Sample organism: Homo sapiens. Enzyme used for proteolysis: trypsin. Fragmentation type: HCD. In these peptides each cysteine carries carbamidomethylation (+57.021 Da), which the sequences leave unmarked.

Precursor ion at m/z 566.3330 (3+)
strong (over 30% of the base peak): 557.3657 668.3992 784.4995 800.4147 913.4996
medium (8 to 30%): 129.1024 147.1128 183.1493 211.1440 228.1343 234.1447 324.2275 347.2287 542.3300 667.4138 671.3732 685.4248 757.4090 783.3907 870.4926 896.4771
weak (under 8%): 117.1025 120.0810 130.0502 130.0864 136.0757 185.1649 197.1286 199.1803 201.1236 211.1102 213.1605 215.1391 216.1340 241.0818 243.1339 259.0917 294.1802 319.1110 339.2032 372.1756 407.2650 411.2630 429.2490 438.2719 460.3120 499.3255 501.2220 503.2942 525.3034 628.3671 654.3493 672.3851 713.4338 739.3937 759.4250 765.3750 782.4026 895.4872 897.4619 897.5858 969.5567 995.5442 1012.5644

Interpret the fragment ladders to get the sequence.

Precursor at m/z 566.3330 and 3+, hence neutral mass 1695.977 Da.

y ladder (C-terminus first), start = water + proton (19.018):
y1 147.1128: +128.0950 = K
y2 234.1447: +87.0319 = S
y3 347.2287: +113.0840 = L/I
y4 460.3120: +113.0833 = L/I
y5 557.3657: +97.0537 = P
y6 685.4248: +128.0591 = Q
y7 784.4995: +99.0747 = V
MH+ exceeds the last y ion by 912.48, corresponding to an unresolved gap

b series read N-terminus first; origin at a proton (1.007):
b(n) 429.2490: +428.2417 = an unresolved gap
b(n) 542.3300: +113.0810 = L/I
b(n) 671.3732: +129.0432 = E
b(n) 800.4147: +129.0415 = E
b(n) 913.4996: +113.0849 = L/I
b(n) 1012.5644: +99.0648 = V

These steps get as far as [428.2417]LEELVQPLLSK, leaving the gaps open. L is written for L/I.

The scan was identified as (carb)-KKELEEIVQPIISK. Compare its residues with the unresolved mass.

428.2417: (carb)-KKE, 428.238 by calculation
The peptide's calculated mass is 1695.977 Da.

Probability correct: 98%
Fragment ions: 147.11 [y1]; 234.14 [y2]; 347.23 [y3]; 460.31 [y4]; 557.37 [y5]; 685.42 [y6]; 784.50 [y7]; 429.25 [b3]; 542.33 [b4]; 671.37 [b5]; 800.41 [b6]; 913.50 [b7]; 1012.56 [b8]; 129.10 [y1-H2O]; 130.09 [y1-NH3]; 216.13 [y2-H2O]; 667.41 [y6-H2O]; 668.40 [y6-NH3]; 525.30 [b4-NH3]; 654.35 [b5-NH3]; 782.40 [b6-H2O]; 783.39 [b6-NH3]; 895.49 [b7-H2O]; 896.48 [b7-NH3]; 995.54 [b8-NH3]; 183.15 [internal-PI-CO]; 185.16 [internal-IV-CO]; 201.12 [internal-IS]; 211.14 [internal-PI]; 213.16 [internal-IV]; 215.14 [internal-EL-CO]; 228.13 [internal-VQ]; 241.08 [internal-EE-H2O]; 243.13 [internal-EL]; 259.09 [internal-EE]; 324.23 [internal-PII]; 339.20 [internal-QPI]; 372.18 [internal-ELE]; 411.26 [internal-PIIS]; 438.27 [internal-IVQP]; 501.22 [internal-ELEE]